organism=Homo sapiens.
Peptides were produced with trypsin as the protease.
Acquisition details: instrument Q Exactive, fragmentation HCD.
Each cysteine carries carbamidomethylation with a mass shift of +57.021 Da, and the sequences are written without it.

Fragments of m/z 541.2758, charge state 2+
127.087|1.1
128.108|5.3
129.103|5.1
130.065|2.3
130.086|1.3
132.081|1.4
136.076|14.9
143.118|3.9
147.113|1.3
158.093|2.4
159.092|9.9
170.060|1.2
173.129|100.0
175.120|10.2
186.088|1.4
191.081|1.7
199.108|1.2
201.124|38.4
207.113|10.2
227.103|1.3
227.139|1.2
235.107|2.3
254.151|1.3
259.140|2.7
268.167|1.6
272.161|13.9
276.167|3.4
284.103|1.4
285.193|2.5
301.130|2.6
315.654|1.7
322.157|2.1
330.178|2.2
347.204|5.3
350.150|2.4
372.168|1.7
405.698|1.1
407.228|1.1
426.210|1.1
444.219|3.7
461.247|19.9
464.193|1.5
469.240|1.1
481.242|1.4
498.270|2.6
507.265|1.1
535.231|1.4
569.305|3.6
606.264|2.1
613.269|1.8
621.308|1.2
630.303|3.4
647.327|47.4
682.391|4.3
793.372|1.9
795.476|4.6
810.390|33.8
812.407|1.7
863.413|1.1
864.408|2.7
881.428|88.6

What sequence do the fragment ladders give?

Neutral mass 1080.537 Da (precursor m/z 541.2758, 2+).

In the y series, reading runs from the C-terminus and begins at water plus a proton (19.018):
y1 175.120: +156.102 = R
y2 276.167: +101.047 = T
y3 347.204: +71.037 = A
y4 461.247: +114.043 = N
y5 647.327: +186.080 = W
y6 810.390: +163.063 = Y
y7 881.428: +71.038 = A
Remaining mass between the last y ion and MH+: 200.12 = a gap that may be L/I + S, or T + V (this step gives no order)

b series from the N-terminal end, starting value H+ (1.007):
b2 201.124: +200.117 = a gap that may be L/I + S, or T + V (this step gives no order)
b3 272.161: +71.037 = A
b5 621.308: +349.147 = a gap that may be W + Y (this step gives no order)

From these steps alone: {200.117}AYWNATR.

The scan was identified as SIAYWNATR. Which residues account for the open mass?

SI weighs 200.116, for the gap of 200.117.
Peptide mass: 1080.535 Da (calculated).

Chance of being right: 99%
Annotated peaks: imm(Y) (136.08), y1-NH3 (158.09), imm(W) (159.09), a2 (173.13), y1 (175.12), NA internal (186.09), b2 (201.12), AY-CO internal (207.11), AY internal (235.11), b3-H2O (254.15), y2-NH3 (259.14), b3 (272.16), y2 (276.17), WN internal (301.13), y5-NH3(2+) (315.65), YW-CO internal (322.16), y3-NH3 (330.18), y3 (347.20), YW internal (350.15), WNA internal (372.17), y6(2+) (405.70), y4-NH3 (444.22), y4 (461.25), YWN internal (464.19), AYWN internal (535.23), b5 (621.31), y5-NH3 (630.30), y5 (647.33), y6 (810.39), y7-H2O (863.41), y7-NH3 (864.41), y7 (881.43)